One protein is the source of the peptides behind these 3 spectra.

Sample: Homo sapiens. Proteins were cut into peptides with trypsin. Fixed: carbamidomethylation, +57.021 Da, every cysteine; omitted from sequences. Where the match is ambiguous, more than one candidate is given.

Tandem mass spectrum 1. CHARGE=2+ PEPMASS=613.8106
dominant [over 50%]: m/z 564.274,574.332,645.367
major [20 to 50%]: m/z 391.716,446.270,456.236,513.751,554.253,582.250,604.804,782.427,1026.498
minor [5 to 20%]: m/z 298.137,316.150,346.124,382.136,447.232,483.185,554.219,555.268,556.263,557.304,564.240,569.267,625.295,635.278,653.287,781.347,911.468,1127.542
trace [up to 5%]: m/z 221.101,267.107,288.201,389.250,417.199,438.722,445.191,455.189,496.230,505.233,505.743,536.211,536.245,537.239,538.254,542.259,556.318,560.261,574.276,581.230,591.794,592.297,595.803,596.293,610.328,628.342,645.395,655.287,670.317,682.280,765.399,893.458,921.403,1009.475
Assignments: 267.107 EH internal | 288.201 y_2 | 298.137 b_3-H2O | 316.150 b_3 | 346.124 TDE internal | 382.136 DEH internal | 389.250 y_3 | 391.716 y_7 2+ | 417.199 a_4 | 445.191 b_4 | 446.270 y_4 | 447.232 y_8-H2O 2+ | 456.236 y_8 2+ | 483.185 TDEH internal | 505.233 y_9-NH3 2+ | 513.751 y_9 2+ | 554.253 a_5 | 555.268 y_10-H2O 2+ | 556.318 y_5-H2O | 557.304 y_5-NH3 | 564.240 b_5-H2O | 564.274 y_10 2+ | 574.332 y_5 | 582.250 b_5 | 604.804 precursor-H2O 2+ | 625.295 a_6 | 628.342 y_6-NH3 | 635.278 b_6-H2O | 645.367 y_6 | 653.287 b_6 | 765.399 y_7-NH3 | 781.347 b_7 | 782.427 y_7 | 893.458 y_8-H2O | 911.468 y_8 | 921.403 b_9-H2O | 1009.475 y_9-NH3 | 1026.498 y_9 | 1127.542 y_10
Peptide: VTDEHAQGTLR (confident)

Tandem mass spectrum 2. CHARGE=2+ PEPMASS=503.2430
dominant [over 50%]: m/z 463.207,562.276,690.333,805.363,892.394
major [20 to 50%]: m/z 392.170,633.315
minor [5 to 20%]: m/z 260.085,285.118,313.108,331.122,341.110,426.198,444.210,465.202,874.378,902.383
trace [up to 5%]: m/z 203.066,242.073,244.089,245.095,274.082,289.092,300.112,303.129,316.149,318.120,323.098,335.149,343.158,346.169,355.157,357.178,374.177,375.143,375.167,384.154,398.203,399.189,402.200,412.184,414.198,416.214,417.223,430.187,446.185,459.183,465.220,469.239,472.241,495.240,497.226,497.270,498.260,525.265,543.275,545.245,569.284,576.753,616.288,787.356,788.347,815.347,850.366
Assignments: 203.066 SD internal | 260.085 SDG internal | 316.149 b_3 | 318.120 y_2-NH3 | 331.122 SDGA internal | 335.149 y_2 | 343.158 DGAV internal | 355.157 b_4-H2O | 375.143 y_3-NH3 | 392.170 y_3 | 416.214 a_5 | 426.198 b_5-H2O | 444.210 b_5 | 446.185 y_4-NH3 | 463.207 y_4 | 525.265 b_6-H2O | 543.275 b_6 | 545.245 y_5-NH3 | 562.276 y_5 | 616.288 y_6-NH3 | 633.315 y_6 | 690.333 y_7 | 787.356 y_8-H2O | 805.363 y_8 | 874.378 y_9-H2O | 892.394 y_9
Peptide: LSDGAVAGCR (confident)

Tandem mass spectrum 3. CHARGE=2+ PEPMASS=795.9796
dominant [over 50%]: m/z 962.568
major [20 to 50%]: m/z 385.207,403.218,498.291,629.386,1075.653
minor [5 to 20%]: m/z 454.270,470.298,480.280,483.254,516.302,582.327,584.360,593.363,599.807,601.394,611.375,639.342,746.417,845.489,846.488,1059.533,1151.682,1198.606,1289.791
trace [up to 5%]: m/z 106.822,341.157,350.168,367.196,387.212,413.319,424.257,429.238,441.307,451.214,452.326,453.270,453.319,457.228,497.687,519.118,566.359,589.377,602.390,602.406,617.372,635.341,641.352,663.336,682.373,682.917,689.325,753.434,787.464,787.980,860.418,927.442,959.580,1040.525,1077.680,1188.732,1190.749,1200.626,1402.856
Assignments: 385.207 b_4-H2O | 403.218 b_4 | 424.257 y_8-H2O 2+ | 441.307 LTLI internal | 483.254 y_4 | 498.291 b_5-H2O | 516.302 b_5 | 582.327 y_5 | 601.394 a_6 | 611.375 b_6-H2O | 617.372 PLLGVH internal | 629.386 b_6 | 639.342 y_6 | 787.464 precursor-NH3 2+ | 962.568 y_9 | 1075.653 y_10 | 1188.732 y_11 | 1289.791 y_12 | 1402.856 y_13
Peptide: STLTLIPLLGVHEVV (confident)

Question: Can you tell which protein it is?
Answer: Glucagon receptor (GCGR, P47871).

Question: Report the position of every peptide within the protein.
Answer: LSDGAVAGCR (216-225), STLTLIPLLGVHEVV (350-364), VTDEHAQGTLR (368-378).

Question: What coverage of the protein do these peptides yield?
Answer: Coverage = 36/477 residues = 8%.